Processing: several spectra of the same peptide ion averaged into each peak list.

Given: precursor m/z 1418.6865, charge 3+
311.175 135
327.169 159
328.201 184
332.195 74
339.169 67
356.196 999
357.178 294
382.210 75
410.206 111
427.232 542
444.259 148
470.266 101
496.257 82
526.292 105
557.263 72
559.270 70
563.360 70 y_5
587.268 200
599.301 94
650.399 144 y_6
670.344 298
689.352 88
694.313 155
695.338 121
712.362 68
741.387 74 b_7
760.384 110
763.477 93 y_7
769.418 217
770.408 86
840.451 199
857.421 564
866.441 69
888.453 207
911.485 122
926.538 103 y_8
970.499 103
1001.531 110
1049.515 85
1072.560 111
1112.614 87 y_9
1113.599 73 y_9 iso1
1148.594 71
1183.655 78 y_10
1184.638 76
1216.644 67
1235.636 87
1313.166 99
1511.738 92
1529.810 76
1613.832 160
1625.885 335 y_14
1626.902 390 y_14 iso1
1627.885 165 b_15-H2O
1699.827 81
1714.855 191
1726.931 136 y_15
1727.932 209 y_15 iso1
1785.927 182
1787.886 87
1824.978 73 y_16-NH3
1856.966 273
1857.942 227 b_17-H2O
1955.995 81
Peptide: KANVAC(cam)PSILDYSILN(deam)DN(deam)GSMFN(deam)TPPTFAWYLSGLVFK - 25%; alternatively KAN(deam)VAC(cam)PSILDYSILN(deam)DN(deam)GSMFNTPPTFAWYLSGLVFK - 20%; alternatively KAN(deam)VAC(cam)PSILDYSILNDN(deam)GSMFN(deam)TPPTFAWYLSGLVFK - 10%

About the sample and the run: Sample source (organism): Escherichia coli. Fragmentation was carried out by HCD.